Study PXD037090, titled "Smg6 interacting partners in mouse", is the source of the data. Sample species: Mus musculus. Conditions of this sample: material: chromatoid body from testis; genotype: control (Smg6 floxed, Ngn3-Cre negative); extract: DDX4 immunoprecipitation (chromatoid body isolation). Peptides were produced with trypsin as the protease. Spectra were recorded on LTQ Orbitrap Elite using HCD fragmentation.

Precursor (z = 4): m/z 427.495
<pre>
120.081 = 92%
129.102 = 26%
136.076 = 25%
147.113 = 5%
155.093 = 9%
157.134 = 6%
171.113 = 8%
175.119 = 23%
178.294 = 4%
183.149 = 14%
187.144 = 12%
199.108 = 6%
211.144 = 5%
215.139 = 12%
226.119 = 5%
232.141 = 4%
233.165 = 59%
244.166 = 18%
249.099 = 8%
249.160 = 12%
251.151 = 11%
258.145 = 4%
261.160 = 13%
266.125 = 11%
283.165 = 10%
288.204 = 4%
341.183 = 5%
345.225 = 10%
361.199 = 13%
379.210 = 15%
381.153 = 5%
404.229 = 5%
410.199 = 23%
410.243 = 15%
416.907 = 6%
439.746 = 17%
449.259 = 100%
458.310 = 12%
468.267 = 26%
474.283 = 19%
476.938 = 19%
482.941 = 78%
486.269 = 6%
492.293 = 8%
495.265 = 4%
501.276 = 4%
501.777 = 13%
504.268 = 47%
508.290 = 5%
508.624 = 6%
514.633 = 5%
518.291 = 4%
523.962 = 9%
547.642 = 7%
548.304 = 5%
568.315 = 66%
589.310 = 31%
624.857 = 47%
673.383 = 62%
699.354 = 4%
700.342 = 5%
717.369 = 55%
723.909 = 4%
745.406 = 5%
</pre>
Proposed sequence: FITPLKEALEAYRR [99%]
Modified residues: none
Chemical formula: C79H127N21O21
Explained intensity: 62%
Backbone bonds with an ion: 9 of 13
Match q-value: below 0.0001
Neutral mass: 1705.951 Da
Order not fixed by the main ion series: F1-I2, L9-E10, A11-R13
Ion assignments: 120.081 Imm-F, 136.076 Imm-Y, 171.113 int. TP-28, 175.119 y(1), 183.149 int. PL-28, 187.144 int. IT-28, 199.108 int. TP, 211.144 int. PL, 215.139 int. IT, 233.165 a(2), 258.145 int. KE, 261.160 b(2), 283.165 y(4)(2+), 379.210 y(9)(3+), 404.229 y(6)(2+), 416.907 y(10)(3+), 439.746 y(7)(2+), 449.259 y(11)(3+), 482.941 y(12)(3+), 495.265 y(8)-18(2+), 504.268 y(8)(2+), 568.315 y(9)(2+), 624.857 y(10)(2+), 673.383 y(11)(2+), 723.909 y(12)(2+)